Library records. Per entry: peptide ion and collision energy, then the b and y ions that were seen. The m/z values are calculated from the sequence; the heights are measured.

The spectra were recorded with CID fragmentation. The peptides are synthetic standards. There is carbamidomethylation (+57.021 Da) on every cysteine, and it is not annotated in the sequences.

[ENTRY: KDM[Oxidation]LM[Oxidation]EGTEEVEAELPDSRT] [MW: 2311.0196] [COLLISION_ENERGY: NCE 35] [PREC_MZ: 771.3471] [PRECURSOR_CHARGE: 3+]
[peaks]
869.382 <100> "b15(2+)";
575.278 <63> "y5";
812.839 <41> "b14(2+)";
688.362 <17> "y6";
748.318 <11> "b13(2+)";
712.800 <9> "b12(2+)";
817.405 <9> "y7";
648.278 <7> "b11(2+)";
888.442 <7> "y8";
1096.988 <7> "b19(2+)";
363.199 <6> "y3";
1017.485 <5> "y9";
837.348 <4> "b7";
975.421 <3> "b17(2+)";
1018.937 <3> "b18(2+)";
558.780 <2> "y10(2+)";
598.744 <2> "b10(2+)";
651.284 <2> "b5";
1295.549 <2> "b11";
504.249 <1> "b4";
780.327 <1> "b6";
917.908 <1> "b16(2+)";
1196.481 <1> "b10"

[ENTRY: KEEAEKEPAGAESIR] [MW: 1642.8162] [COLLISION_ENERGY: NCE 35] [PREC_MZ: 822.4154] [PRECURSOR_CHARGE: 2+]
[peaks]
800.426 <100> "y8";
929.469 <42> "y9";
1057.564 <28> "y10";
715.362 <19> "b6";
758.368 <19> "y14(2+)";
844.405 <16> "b7";
587.267 <13> "b5";
1186.606 <10> "y11";
1257.643 <9> "y12";
693.847 <7> "y13(2+)";
632.336 <5> "y6";
375.235 <4> "y3";
1269.596 <4> "b12";
1386.686 <4> "y13";
458.225 <3> "b4";
703.373 <3> "y7";
1469.712 <3> "b14";
258.145 <2> "b2";
387.187 <2> "b3";
422.706 <2> "b7(2+)";
504.278 <2> "y4";
629.325 <2> "y12(2+)";
1012.495 <2> "b9";
1069.516 <2> "b10";
1140.553 <2> "b11";
352.190 <1> "y7(2+)";
575.315 <1> "y5"

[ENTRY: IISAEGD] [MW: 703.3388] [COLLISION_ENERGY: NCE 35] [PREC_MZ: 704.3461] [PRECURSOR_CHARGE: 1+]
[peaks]
514.287 <100> "b5";
478.178 <99> "y5";
571.309 <44> "b6";
391.146 <19> "y4";
314.207 <16> "b3";
320.109 <13> "y3";
385.245 <9> "b4";
591.262 <6> "y6";
227.175 <5> "b2"

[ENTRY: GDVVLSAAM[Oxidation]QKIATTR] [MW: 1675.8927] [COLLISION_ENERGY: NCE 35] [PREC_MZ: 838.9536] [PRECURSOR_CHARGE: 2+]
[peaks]
752.929 <100> "y14(2+)";
1193.631 <93> "y11";
817.489 <83> "y7";
1035.562 <83> "y9";
448.251 <67> "y4";
810.443 <67> "y15(2+)";
561.336 <63> "y5";
1106.599 <57> "y10";
964.524 <43> "y8";
1229.656 <43> "b12";
1306.715 <40> "y12";
653.861 <37> "y12(2+)";
689.430 <33> "y6";
484.277 <30> "b5";
597.319 <30> "y11(2+)";
1300.693 <27> "b13";
377.214 <23> "y3";
642.346 <20> "b7";
558.790 <17> "b11(2+)";
272.124 <13> "b3";
371.193 <13> "b4";
703.395 <13> "y13(2+)";
751.898 <13> "b15(2+)";
860.418 <13> "b9";
1502.788 <13> "b15";
276.167 <10> "y2";
571.309 <10> "b6";
713.383 <10> "b8";
988.477 <10> "b10";
1116.572 <10> "b11";
1401.741 <10> "b14";
482.766 <7> "y8(2+)";
518.284 <7> "y9(2+)";
553.803 <7> "y10(2+)";
615.332 <7> "b12(2+)";
1405.783 <7> "y13";
1504.852 <7> "y14";
650.850 <3> "b13(2+)";
701.374 <3> "b14(2+)"

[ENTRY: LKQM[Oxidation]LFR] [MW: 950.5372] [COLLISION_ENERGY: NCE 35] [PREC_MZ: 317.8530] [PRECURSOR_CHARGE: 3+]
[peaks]
419.734 <100> "y6(2+)";
355.686 <18> "y5(2+)";
435.271 <10> "y3";
322.187 <9> "y2";
259.144 <8> "b4(2+)";
175.119 <7> "y1";
242.186 <4> "b2";
291.657 <3> "y4(2+)";
370.245 <2> "b3";
517.280 <2> "b4"

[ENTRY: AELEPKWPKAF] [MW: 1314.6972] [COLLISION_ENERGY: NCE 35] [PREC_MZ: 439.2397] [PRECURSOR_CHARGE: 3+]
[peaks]
558.316 <100> "y9(2+)";
201.087 <12> "b2";
427.724 <5> "b7(2+)";
622.837 <5> "y10(2+)";
462.271 <4> "y4";
648.350 <4> "y5";
501.774 <3> "y8(2+)";
166.086 <2> "y1";
575.816 <2> "b10(2+)";
873.498 <2> "y7";
314.171 <1> "b3";
324.679 <1> "y5(2+)";
365.218 <1> "y3";
540.266 <1> "b5"

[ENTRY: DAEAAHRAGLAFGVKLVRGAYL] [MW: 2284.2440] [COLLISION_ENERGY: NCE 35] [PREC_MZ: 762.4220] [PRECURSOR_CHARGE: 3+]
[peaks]
791.477 <100> "y7";
919.572 <82> "y8";
634.313 <60> "b13(2+)";
532.268 <55> "b11(2+)";
678.393 <48> "y6";
683.847 <48> "b14(2+)";
950.057 <46> "y18(2+)";
914.539 <44> "y17(2+)";
985.576 <42> "y19(2+)";
1075.662 <34> "y10";
496.749 <33> "b10(2+)";
747.894 <32> "b15(2+)";
605.802 <29> "b12(2+)";
996.050 <29> "b20(2+)";
1077.582 <24> "b21(2+)";
611.869 <22> "y11(2+)";
1063.528 <22> "b11";
804.436 <21> "b16(2+)";
846.009 <19> "y16(2+)";
1050.097 <16> "y20(2+)";
440.207 <15> "b9(2+)";
460.290 <15> "y8(2+)";
579.325 <15> "y5";
1018.641 <14> "y9";
1222.731 <14> "y11";
751.348 <13> "b7";
538.335 <12> "y10(2+)";
647.388 <12> "y12(2+)";
992.491 <11> "b10";
1210.596 <11> "b12";
932.021 <10> "b18(2+)";
1366.686 <10> "b14";
703.930 <8> "y13(2+)";
732.440 <8> "y14(2+)";
1267.618 <8> "b13";
595.247 <7> "b6";
316.114 <6> "b3";
387.151 <6> "b4";
853.970 <6> "b17(2+)";
879.407 <6> "b9";
295.165 <5> "y2";
458.188 <5> "b5";
509.824 <5> "y9(2+)";
822.385 <5> "b8";
1293.768 <5> "y12";
767.959 <4> "y15(2+)";
376.178 <3> "b7(2+)";
411.696 <2> "b8(2+)";
339.700 <1> "y6(2+)";
423.224 <1> "y4";
960.532 <1> "b19(2+)"